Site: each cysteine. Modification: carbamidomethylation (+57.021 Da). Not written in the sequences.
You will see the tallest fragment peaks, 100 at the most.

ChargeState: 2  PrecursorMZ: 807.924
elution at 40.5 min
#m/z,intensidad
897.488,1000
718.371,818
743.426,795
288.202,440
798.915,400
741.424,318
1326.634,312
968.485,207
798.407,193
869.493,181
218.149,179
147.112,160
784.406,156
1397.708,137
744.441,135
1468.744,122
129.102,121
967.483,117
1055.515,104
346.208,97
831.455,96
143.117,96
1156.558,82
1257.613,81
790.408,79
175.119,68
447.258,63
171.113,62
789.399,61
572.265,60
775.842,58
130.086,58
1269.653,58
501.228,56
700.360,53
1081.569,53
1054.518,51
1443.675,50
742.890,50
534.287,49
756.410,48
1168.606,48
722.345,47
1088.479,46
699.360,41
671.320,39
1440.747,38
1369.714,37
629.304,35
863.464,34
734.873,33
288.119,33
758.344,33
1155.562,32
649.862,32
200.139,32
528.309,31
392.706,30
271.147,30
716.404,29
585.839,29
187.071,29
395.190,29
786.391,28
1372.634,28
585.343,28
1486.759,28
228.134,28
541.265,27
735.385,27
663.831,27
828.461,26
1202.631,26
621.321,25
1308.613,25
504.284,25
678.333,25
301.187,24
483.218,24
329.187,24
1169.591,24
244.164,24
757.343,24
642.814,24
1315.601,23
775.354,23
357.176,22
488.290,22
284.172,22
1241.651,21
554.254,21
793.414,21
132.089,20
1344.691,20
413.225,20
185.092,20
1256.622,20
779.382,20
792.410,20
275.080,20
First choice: GGRAASGNIIPSSTGAAK - 90%
Modifications: none | Molecular formula: C66H115N23O24 | Calculated monoisotopic mass: 1613.8485 Da | Share of listed intensity explained: 49% | Bond coverage: 11 of 17 | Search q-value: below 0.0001 | Precursor neutral mass: 1613.833 Da | Order not shown by the fragments: G1-R3, S6-N8, G15-A16
Explained peaks: 129.102 -> y1-H2O, 130.086 -> y1-NH3, 147.112 -> y1, 185.092 -> int. PS, 200.139 -> y2-H2O, 218.149 -> y2, 228.134 -> int. NI, 271.147 -> b3, 346.208 -> y4, 392.706 -> b9++, 413.225 -> b5, 447.258 -> y5, 501.228 -> int. PSSTGA, 534.287 -> y6, 621.321 -> y7, 671.320 -> b8, 699.360 -> b16++, 700.360 -> y8-H2O, 718.371 -> y8, 734.873 -> b17++, 756.410 -> a9, 784.406 -> b9, 798.915 -> prec-H2O++, 831.455 -> y9, 869.493 -> a10, 897.488 -> b10, 1081.569 -> b12, 1168.606 -> b13, 1202.631 -> y13, 1241.651 -> a14, 1269.653 -> b14, 1369.714 -> a16, 1397.708 -> b16, 1440.747 -> a17, 1468.744 -> b17

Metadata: Digestion of the proteins employed trypsin. Setup: Orbitrap Exploris 480, HCD.